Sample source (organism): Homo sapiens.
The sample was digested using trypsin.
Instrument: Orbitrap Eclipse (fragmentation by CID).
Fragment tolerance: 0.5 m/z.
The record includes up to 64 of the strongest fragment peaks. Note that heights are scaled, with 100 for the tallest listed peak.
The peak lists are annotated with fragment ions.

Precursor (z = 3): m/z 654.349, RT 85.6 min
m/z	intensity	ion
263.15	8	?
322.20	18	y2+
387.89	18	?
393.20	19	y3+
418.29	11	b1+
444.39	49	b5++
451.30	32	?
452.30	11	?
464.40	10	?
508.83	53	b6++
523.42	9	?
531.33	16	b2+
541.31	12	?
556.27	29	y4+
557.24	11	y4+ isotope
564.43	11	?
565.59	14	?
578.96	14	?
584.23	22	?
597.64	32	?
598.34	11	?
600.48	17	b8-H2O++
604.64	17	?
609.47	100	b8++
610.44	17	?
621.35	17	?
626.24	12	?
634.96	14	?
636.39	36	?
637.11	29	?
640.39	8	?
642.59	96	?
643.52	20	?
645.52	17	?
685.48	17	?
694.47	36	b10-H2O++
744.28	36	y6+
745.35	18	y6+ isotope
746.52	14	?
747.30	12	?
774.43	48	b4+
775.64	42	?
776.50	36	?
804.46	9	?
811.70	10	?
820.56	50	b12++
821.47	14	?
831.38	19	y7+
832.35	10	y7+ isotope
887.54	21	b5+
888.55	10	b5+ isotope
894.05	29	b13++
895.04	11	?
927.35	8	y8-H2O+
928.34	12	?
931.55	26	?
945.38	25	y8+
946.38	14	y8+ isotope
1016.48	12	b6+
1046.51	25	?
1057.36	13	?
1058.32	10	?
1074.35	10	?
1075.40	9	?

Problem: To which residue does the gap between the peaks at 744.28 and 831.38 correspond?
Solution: They sit 87.10 apart, and that matches serine (S) (residue mass 87.03).

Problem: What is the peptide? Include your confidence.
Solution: (tmtpro)-IIQDLENSSTYAFR
Assignment confidence: near certain
Other contenders: none close

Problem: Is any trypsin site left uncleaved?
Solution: It has none.